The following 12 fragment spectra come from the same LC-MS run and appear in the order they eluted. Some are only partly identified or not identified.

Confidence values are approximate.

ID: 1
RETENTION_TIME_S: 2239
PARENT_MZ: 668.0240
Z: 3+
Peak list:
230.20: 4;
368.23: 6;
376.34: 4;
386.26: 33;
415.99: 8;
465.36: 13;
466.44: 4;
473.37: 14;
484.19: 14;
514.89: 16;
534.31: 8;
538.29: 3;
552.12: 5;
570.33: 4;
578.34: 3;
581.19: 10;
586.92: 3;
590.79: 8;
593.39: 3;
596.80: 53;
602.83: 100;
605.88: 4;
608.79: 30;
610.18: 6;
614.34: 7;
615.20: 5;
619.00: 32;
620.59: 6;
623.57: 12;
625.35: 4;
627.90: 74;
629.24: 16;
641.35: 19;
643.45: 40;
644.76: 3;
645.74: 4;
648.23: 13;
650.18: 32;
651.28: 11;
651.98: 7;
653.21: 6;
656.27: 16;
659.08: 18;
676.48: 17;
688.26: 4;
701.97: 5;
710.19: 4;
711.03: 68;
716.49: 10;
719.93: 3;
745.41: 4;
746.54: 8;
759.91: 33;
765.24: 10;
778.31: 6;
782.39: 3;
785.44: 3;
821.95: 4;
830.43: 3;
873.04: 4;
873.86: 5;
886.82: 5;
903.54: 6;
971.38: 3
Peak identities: y1 +K[TMT6plex] 376.34; y2 +P 473.37; y3(2+) +K[TMT6plex] 415.99; y4(2+) +V 465.36; y5(2+) +V 514.89; y7(2+) +PE 627.90; y9(2+) +PS[Phospho] 759.91; b2 +[TMT6plex]-SS[Phospho] 484.19; b3 +P 581.19; b8(2+) 586.92; b2-H3PO4 386.26; b4-H3PO4 650.18; b9-H3PO4(2+) 716.49; y9-H3PO4(2+) or y8(2+) 711.03; b10-H3PO4(2+) or b9(2+) 765.24; b4-H3PO4 13C 651.28
Call: [TMT6plex]-SS[Phospho]PS[Phospho]PEVVK[TMT6plex]PK[TMT6plex]
How sure: 0.80
Other contenders: [TMT6plex]-S[Phospho]SPS[Phospho]PEVVK[TMT6plex]PK[TMT6plex] (0.20)
Protein's organism: Homo sapiens

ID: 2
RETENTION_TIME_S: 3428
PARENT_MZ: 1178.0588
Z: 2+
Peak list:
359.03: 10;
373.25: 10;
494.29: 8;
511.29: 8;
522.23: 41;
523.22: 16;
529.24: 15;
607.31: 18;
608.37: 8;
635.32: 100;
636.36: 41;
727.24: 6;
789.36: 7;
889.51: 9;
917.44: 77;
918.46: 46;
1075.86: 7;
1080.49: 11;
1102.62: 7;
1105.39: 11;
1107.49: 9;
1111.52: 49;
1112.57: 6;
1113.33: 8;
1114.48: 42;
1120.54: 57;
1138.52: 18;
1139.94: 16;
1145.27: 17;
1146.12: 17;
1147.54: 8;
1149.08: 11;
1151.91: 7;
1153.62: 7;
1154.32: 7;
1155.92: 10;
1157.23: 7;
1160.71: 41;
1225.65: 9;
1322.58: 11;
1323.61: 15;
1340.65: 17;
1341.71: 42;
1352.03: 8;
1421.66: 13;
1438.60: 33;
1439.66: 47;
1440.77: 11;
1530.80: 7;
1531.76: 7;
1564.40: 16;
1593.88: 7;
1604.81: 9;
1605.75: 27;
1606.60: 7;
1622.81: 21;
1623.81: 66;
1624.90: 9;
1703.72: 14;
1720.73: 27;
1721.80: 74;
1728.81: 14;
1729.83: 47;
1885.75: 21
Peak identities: y3 +PTR 373.25; y12 1341.71; y13 +P 1438.60; y15 +GQ 1623.81; y16 +P 1720.73; b1 +[TMT6plex]-E 359.03; b2 +Y 522.23; b3 +I 635.32; b5 +PG 789.36; b6 +Q 917.44; b8 +PP 1111.52; b11 +LSQ 1439.66; b14 +SSD 1728.81; y5-H3PO4 529.24; y10-H2O 1113.33; y12-H2O 1323.61; y13-H3PO4 1340.65; y16-H3PO4 1622.81; y16-NH3 1703.72; b11-H2O 1421.66; a2 494.29; a3 607.31; a6 889.51; b2 13C 523.22; b3 13C 636.36; b6 13C 918.46; b8 13C 1112.57; b11 13C 1440.77; y15 13C 1624.90
Call: [TMT6plex]-EYIPGQPPLSQSSDSS[Phospho]PTR
How sure: 0.85
Other contenders: [TMT6plex]-EYIPGQPPLSQSSDS[Phospho]SPTR (0.10)
Theoretical neutral mass: 2354.0994 Da
Precursor mass error: +1.5 ppm
Explained intensity: 58%
Protein's organism: Homo sapiens
Stretches of unproven order: L9-Q11, S12-D14, S15-S16, P17-R19

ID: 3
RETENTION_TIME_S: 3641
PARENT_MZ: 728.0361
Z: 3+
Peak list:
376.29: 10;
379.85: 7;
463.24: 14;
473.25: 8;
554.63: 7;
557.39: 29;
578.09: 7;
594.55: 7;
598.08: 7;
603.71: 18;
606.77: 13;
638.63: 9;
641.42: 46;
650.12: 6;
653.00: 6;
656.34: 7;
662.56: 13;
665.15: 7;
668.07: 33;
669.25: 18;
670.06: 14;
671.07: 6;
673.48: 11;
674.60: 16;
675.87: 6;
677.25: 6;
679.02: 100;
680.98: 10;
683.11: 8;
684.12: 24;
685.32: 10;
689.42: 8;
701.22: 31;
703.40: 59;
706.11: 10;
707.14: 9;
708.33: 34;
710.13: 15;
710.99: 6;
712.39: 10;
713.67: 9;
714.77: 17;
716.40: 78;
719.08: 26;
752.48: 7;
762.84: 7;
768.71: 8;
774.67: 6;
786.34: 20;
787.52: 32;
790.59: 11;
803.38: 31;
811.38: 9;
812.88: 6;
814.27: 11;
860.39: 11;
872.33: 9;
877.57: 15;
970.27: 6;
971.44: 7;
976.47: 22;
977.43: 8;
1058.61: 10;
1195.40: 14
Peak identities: y1 +K[TMT6plex] 376.29; y2 +S 463.24; y3 +D 578.09; y5 +PQ 803.38; y6 +S[Phospho] 970.27; y8(2+) +HV 603.71; b4 673.48; b7 +GFV 976.47; b8(2+) +H 557.39; b9(2+) +V 606.77; y5-NH3 786.34; y6-H3PO4 872.33; y7-H3PO4 971.44; y8-H3PO4(2+) 554.63; b4-NH3 656.34; b5-H2O 712.39; b10-H3PO4(2+) 641.42; b13-H3PO4(2+) 811.38; b13(2+) or b6-NH3 860.39; y14-H3PO4(2+) or b6 877.57; b7 13C 977.43
Call: [TMT6plex]-TEVNGFVHVS[Phospho]PQDSK[TMT6plex]
How sure: 0.99
Theoretical neutral mass: 2181.0873 Da
Precursor mass error: -0.4 ppm
Explained intensity: 30%
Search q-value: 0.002
Protein's organism: Homo sapiens
Stretches of unproven order: T1-N4, G5-V7, P11-Q12

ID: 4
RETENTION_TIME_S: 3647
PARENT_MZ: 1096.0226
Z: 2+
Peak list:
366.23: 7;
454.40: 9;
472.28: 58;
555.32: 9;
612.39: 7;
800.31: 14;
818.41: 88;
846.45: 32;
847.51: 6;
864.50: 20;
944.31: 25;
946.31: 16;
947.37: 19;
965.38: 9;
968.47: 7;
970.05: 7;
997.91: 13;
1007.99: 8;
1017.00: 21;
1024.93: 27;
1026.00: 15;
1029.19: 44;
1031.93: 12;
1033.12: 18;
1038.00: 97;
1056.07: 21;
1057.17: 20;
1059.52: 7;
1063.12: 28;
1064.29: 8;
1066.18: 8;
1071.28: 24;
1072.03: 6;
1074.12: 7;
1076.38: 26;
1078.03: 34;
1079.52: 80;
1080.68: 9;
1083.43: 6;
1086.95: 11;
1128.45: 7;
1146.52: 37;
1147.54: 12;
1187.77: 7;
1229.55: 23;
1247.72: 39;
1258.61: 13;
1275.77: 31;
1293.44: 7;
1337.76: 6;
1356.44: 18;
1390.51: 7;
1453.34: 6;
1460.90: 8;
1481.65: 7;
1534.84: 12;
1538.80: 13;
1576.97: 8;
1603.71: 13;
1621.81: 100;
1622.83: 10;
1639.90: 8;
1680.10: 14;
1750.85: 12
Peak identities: y4 472.28; y8 944.31; b5 818.41; b6 +Q 946.31; b8 +AE 1146.52; b9 +T 1247.72; b12 +PGH 1538.80; y4-H2O 454.40; y5-H3PO4 555.32; y8-H3PO4 846.45; y9-H3PO4 947.37; y10-H3PO4 1076.38; y12-H3PO4 1275.77; y12-NH3 1356.44; y13-H3PO4 1390.51; y14-H3PO4 1576.97; y16-H3PO4 1750.85; b5-H2O 800.31; b8-H2O 1128.45; b9-H2O 1229.55; b13-H3PO4 1621.81; p-H2O(2+) 1086.95; b13-H3PO4 13C 1622.83
Call: [TMT6plex]-LSSWDQAETPGHT[Phospho]PSLR
How sure: 0.65
Other contenders: [TMT6plex]-LSSWDQAETPGHTPS[Phospho]LR (0.30)
Protein's organism: Homo sapiens

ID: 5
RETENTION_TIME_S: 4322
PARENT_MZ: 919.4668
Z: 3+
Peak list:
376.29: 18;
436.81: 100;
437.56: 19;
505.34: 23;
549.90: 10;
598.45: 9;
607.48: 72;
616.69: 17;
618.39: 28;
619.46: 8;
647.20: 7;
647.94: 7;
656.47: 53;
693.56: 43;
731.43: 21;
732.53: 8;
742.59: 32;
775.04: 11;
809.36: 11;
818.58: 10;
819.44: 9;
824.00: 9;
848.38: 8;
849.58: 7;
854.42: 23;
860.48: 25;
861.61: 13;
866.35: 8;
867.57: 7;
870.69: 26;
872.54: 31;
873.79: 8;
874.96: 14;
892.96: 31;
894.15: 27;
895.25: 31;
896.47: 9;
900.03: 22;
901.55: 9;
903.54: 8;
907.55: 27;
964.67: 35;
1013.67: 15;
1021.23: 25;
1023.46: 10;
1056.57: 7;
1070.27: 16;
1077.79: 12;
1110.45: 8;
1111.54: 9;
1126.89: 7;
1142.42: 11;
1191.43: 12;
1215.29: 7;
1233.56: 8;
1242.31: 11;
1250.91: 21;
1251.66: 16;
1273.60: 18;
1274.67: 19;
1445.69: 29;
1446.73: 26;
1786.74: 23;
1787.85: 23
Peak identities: y1 +K[TMT6plex] 376.29; y2 +E 505.34; y3 +I 618.39; y4 +I 731.43; y5 +E 860.48; y6 +Y 1023.46; y7 +S 1110.45; y8 +Y 1273.60; y10 +GD 1445.69; y13 +PED 1786.74; y16(3+) +TK[TMT6plex]T[Phospho] 809.36; b7(2+) 656.47; b9(2+) +GD 742.59; b10(2+) +Y 824.00; b13(2+) +SYE 1013.67; b14(2+) +I 1070.27; b15(2+) +I 1126.89; b16(2+) +E 1191.43; b4-H3PO4 872.54; b4-H3PO4(2+) 436.81; b6-H3PO4(2+) 549.90; b7-H3PO4(2+) 607.48; b9-H3PO4(2+) 693.56; b10-H3PO4(2+) 775.04; b11-H3PO4(2+) 818.58; b12-H3PO4(2+) 900.03; b13-H3PO4(2+) 964.67; b14-H3PO4(2+) 1021.23; b15-H3PO4(2+) 1077.79; y3 13C 619.46; y4 13C 732.53; y5 13C 861.61; y10 13C 1446.73; y13 13C 1787.85
Call: [TMT6plex]-TTK[TMT6plex]T[Phospho]PEDGDYSYEIIEK[TMT6plex]
How sure: 0.80
Other contenders: [TMT6plex]-T[Phospho]TK[TMT6plex]TPEDGDYSYEIIEK[TMT6plex] (0.15); [TMT6plex]-TT[Phospho]K[TMT6plex]TPEDGDYSYEIIEK[TMT6plex] (0.05)
Protein's organism: Homo sapiens

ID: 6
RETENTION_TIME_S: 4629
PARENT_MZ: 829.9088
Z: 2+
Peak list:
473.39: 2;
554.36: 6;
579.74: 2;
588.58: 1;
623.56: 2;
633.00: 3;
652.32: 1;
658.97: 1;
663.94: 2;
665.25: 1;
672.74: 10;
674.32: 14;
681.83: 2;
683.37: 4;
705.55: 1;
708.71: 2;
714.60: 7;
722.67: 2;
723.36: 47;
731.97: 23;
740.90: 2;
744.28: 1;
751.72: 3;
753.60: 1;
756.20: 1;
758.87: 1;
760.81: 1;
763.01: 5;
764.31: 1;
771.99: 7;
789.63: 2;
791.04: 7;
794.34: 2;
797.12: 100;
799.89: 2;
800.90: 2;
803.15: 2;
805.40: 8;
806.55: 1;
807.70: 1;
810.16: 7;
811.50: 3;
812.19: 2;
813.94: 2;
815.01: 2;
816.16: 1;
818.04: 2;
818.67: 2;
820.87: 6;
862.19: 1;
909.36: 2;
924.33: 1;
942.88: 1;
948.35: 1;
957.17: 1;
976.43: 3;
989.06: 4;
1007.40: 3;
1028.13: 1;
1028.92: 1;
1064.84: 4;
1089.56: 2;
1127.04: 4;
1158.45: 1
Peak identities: y6 683.37; y7 +N 797.12; y9 +PL 1007.40; b6 976.43; b7 +L 1089.56; b3-H3PO4 554.36; b10-H3PO4(2+) 633.00; b10-H2O(2+) 672.74; b11-H3PO4(2+) 723.36; p-H2O(2+) 820.87
Call: [TMT6plex]-RVS[Phospho]PLNLSSVT[Phospho]P
How sure: 0.80
Other contenders: [TMT6plex]-RVS[Phospho]PLNLS[Phospho]SVTP (0.10); [TMT6plex]-RVS[Phospho]PLNLSS[Phospho]VTP (0.05)
Protein's organism: Homo sapiens

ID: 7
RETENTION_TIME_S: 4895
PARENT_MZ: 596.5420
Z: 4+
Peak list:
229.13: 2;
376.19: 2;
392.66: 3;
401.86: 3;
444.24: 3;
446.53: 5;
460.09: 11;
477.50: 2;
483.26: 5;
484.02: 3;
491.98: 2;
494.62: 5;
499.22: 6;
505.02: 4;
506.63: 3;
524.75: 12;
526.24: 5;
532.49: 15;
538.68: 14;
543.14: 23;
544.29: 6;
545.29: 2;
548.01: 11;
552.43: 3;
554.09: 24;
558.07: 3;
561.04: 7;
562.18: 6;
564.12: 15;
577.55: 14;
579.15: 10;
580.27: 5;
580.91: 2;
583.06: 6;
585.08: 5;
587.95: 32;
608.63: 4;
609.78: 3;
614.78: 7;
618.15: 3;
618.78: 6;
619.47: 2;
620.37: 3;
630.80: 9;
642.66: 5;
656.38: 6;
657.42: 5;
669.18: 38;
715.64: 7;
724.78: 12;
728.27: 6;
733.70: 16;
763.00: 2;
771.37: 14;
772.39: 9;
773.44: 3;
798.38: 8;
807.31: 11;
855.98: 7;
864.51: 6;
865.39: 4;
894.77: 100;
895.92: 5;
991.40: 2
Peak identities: y4 483.26; y9(2+) 554.09; y10(2+) +E 618.15; y11(2+) +T 669.18; y12(2+) +E 733.70; y13(2+) +F 807.31; y14(2+) +D 864.51; b2 +[TMT6plex]-TL 444.24; b3 +V 543.14; b4 +L 656.38; b5 +D 771.37; y12-NH3(2+) or y12-H2O(2+) 724.78; b3 13C 544.29; b5 13C 772.39
Call: [TMT6plex]-TLVLDFETEGERNS[Phospho]PNPR
How sure: 0.95
Theoretical neutral mass: 2382.1420 Da
Precursor mass error: -1.3 ppm
Explained intensity: 30%
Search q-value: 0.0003
Protein's organism: Homo sapiens
Stretches of unproven order: T1-L2, G10-S14, P15-R18

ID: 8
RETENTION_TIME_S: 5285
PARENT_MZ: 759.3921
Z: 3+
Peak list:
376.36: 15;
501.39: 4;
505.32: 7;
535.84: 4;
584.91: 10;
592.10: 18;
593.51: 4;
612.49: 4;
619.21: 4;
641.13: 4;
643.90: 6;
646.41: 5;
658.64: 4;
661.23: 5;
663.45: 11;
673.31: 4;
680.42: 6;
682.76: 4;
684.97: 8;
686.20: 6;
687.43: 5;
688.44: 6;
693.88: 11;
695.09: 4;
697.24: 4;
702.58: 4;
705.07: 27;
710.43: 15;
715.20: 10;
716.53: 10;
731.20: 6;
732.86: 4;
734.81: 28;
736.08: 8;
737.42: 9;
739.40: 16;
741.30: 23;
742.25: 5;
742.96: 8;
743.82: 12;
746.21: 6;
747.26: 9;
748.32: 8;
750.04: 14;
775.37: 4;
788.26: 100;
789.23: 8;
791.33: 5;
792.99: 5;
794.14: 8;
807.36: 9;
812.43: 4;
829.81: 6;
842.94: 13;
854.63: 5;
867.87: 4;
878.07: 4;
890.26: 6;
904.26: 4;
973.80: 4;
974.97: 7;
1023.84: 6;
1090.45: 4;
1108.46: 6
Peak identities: y1 +K[TMT6plex] 376.36; y2 +E 505.32; y4 +AS 663.45; y5 +Q 791.33; y8(2+) +S[Phospho]PI 584.91; y10(2+) +SI 684.97; b8 1108.46; b11(2+) +S[Phospho]PI 743.82; b13(2+) +QA 842.94; y8-H3PO4(2+) 535.84; b13-H3PO4(2+) 794.14; b5 or b12(2+) 807.36
Call: [TMT6plex]-LTS[Phospho]PVTSIS[Phospho]PIQASEK[TMT6plex]
How sure: 0.70
Other contenders: [TMT6plex]-LTSPVT[Phospho]SIS[Phospho]PIQASEK[TMT6plex] (0.10); [TMT6plex]-LTSPVTS[Phospho]IS[Phospho]PIQASEK[TMT6plex] (0.10); [TMT6plex]-LT[Phospho]SPVTSIS[Phospho]PIQASEK[TMT6plex] (0.05)
Protein's organism: Homo sapiens

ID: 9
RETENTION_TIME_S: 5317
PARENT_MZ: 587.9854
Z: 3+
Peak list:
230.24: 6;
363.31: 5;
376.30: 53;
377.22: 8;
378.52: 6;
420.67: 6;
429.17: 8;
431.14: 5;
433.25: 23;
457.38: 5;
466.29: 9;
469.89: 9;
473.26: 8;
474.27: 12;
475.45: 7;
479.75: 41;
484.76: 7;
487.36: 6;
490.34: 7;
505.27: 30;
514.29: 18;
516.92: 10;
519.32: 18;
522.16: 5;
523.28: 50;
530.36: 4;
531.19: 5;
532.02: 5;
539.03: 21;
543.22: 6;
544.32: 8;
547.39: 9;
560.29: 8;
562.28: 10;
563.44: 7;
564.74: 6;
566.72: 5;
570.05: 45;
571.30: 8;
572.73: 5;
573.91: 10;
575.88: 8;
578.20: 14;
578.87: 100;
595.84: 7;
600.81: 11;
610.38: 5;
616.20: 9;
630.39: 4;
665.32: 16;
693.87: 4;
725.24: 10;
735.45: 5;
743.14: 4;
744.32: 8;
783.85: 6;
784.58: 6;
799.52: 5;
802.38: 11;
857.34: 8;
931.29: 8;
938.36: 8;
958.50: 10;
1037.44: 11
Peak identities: y1 +K[TMT6plex] 376.30; y2 +G 433.25; y3 +E 562.28; y4 +Y 725.24; b6 938.36; b7 +V 1037.44; b7(2+) 519.32; b8(2+) +Y 600.81; b9(2+) +E 665.32; b10(2+) +G 693.87; y3-H2O 544.32; b6-H3PO4(2+) 420.67; b9-H3PO4(2+) 616.20; y1 13C 377.22
Call: [TMT6plex]-SLS[Phospho]VEIVYEGK[TMT6plex]
How sure: 0.85
Other contenders: [TMT6plex]-S[Phospho]LSVEIVYEGK[TMT6plex] (0.15)
Theoretical neutral mass: 1760.9367 Da
Precursor mass error: -1.3 ppm
Explained intensity: 24%
Protein's organism: Homo sapiens
Stretches of unproven order: S1-I6

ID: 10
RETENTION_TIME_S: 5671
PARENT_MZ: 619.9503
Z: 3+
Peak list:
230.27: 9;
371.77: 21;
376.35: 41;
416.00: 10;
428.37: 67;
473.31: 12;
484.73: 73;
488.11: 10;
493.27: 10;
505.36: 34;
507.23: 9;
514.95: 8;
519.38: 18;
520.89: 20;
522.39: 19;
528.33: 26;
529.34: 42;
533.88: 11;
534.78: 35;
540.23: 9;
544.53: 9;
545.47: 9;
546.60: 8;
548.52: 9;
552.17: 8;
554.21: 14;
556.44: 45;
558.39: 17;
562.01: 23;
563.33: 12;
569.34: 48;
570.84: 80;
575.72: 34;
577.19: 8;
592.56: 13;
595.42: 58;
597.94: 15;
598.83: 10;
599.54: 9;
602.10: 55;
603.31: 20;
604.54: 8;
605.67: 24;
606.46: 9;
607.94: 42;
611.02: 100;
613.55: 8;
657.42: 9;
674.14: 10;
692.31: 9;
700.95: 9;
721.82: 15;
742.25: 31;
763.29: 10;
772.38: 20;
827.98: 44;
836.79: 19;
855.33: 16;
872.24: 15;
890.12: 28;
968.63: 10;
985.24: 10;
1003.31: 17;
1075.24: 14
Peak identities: y3 +TES[Phospho] 416.00; y5 +EE 674.14; y7 +SE 890.12; y8 +L 1003.31; b4 611.02; b5 +M 742.25; b6 +L 855.33; b7 +L 968.63; b7(2+) 484.73; b8(2+) +S 528.33; b10(2+) +EE 657.42; b11(2+) +E 721.82; b12(2+) +T 772.38; b13(2+) +E 836.79; b8-H2O(2+) 519.38; b13-H2O(2+) 827.98
Call: [TMT6plex]-GIPNMLLSEEETES[Phospho]
How sure: 0.65
Other contenders: [TMT6plex]-GIPNMLLSEEET[Phospho]ES (0.30)
Protein's organism: Homo sapiens

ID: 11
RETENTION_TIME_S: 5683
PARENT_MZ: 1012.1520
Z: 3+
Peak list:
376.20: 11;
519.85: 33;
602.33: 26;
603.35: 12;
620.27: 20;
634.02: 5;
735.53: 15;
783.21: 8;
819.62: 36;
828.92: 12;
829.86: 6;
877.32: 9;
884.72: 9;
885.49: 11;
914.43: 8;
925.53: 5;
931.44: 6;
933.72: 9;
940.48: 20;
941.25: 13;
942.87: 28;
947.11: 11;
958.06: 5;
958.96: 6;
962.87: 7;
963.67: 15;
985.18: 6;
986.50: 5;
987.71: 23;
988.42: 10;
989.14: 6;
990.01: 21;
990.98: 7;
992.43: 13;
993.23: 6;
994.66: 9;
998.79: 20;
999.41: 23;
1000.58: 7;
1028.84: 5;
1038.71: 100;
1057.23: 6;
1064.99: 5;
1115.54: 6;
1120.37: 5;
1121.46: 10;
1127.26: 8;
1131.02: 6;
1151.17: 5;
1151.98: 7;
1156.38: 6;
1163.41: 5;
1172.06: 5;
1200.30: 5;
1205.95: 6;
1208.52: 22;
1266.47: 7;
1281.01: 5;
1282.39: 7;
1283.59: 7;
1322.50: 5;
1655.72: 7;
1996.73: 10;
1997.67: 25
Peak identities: y1 +K[TMT6plex] 376.20; y3 +PE 602.33; y7(2+) 519.85; y9(2+) +DI 634.02; y14(2+) 914.43; b6 877.32; b7 +D 992.43; b8 +E 1121.46; b9 +S 1208.52; b10 +N 1322.50; b11(2+) +M[Oxidation] 735.53; b13 +SV 1655.72; b14(2+) +L 884.72; b15(2+) +D 942.87; b16(2+) +I 999.41; y7-H3PO4 940.48; b13-H2O(2+) 819.62; b16-H2O(2+) 990.01; b17-H2O(2+) 1038.71; b22-H3PO4(2+) 1281.01; y4 or y12(2+) 783.21; y3 13C 603.35; b7 13C 993.23
Call: [TMT6plex]-DASVFQDESNM[Oxidation]SVLDIPSAT[Phospho]PEK[TMT6plex]
How sure: 0.85
Other contenders: [TMT6plex]-DASVFQDESNM[Oxidation]SVLDIPS[Phospho]ATPEK[TMT6plex] (0.10)
Theoretical neutral mass: 3033.4296 Da
Precursor mass error: +1.5 ppm
Explained intensity: 55%
Protein's organism: Homo sapiens
Stretches of unproven order: D1-Q6, S12-V13, P17-T20, P21-E22

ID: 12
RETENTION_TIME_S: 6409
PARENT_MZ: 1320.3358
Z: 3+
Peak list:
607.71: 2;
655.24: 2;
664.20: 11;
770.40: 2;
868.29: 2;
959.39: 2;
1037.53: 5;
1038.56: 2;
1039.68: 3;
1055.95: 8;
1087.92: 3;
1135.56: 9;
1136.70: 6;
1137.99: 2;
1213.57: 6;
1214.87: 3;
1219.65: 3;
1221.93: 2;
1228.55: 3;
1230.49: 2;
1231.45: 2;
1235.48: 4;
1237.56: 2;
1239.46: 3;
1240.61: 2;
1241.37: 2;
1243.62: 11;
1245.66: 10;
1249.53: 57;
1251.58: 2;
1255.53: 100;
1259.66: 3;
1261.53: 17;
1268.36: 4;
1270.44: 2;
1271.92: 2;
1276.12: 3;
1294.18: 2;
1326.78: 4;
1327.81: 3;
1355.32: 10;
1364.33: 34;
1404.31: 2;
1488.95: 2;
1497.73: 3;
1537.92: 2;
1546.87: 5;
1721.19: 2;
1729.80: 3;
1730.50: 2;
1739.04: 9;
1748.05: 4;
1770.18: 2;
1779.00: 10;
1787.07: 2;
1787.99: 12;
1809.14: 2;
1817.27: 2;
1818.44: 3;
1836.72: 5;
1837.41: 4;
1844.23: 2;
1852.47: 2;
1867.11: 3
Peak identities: y8 1213.57; y9 +I 1326.78; y9(2+) 664.20; y18(2+) 1087.92; y21(2+) +SVV 1230.49; b22(2+) 1259.66; b29(2+) 1779.00; b30(2+) +D 1836.72; b5-H3PO4 770.40; b8-H3PO4 1135.56; b23-H3PO4(2+) 1268.36; b29-H3PO4(2+) 1729.80; b31-H3PO4(2+) 1844.23; b8-H3PO4 13C 1136.70; y9 13C 1327.81
Call: [TMT6plex]-EVS[Phospho]SRPST[Phospho]PGLSVVSGISATSEDIPNK[TMT6plex]IEDLR
How sure: 0.10
Other contenders: [TMT6plex]-EVS[Phospho]SRPSTPGLSVVSGISATS[Phospho]EDIPNK[TMT6plex]IEDLR (0.05); [TMT6plex]-EVSS[Phospho]RPST[Phospho]PGLSVVSGISATSEDIPNK[TMT6plex]IEDLR (0.05); [TMT6plex]-EVS[Phospho]SRPSTPGLSVVSGIS[Phospho]ATSEDIPNK[TMT6plex]IEDLR (0.05)

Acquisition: The sample was obtained from Homo sapiens. Sample details: strain: HEK293T; material: cells; extract: phosphopeptide enrichment (Fe-NTA); fraction: 5. The peptides result from digestion with trypsin. The mass spectrometer used was Orbitrap Fusion Lumos, with CID as the fragmentation method. Fragments were measured at unit resolution, so match them within 0.5 m/z.